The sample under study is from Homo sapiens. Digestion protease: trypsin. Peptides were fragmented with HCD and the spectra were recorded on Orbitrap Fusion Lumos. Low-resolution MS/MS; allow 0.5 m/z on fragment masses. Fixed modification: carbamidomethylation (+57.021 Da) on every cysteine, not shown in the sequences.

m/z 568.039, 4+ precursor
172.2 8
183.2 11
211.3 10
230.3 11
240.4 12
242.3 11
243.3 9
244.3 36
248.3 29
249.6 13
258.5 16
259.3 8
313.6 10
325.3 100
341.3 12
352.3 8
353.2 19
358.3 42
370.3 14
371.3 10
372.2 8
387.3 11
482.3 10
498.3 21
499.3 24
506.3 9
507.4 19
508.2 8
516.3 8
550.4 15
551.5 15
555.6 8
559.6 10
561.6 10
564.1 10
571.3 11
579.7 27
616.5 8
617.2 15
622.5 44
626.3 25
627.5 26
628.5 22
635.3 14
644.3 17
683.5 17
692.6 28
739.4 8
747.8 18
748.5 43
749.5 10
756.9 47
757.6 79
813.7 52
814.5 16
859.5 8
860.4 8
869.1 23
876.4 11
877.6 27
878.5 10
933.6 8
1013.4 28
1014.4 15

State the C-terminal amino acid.
It is lysine (K).

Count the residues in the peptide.
19 residues.

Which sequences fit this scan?
#1 QASTQQIEELKHQLEEETK (99%)

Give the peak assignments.
y13^2 813.7, y12^2 756.9, y6 748.5, y2 248.3, y11^2 692.6, y14^2 877.6, b6-18 626.3, b5-18 498.3, y8^2 507.4, b6 644.3, y5 635.3, b4-18 370.3, b2-17 183.2, y7 876.4, y9^2 571.3, y2-18 230.3, y6 iso1 749.5, y4 506.3, y7-17 859.5, b5 516.3, a3 259.3, a2 172.2, b7-18 739.4

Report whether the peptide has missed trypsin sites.
1, namely after K11.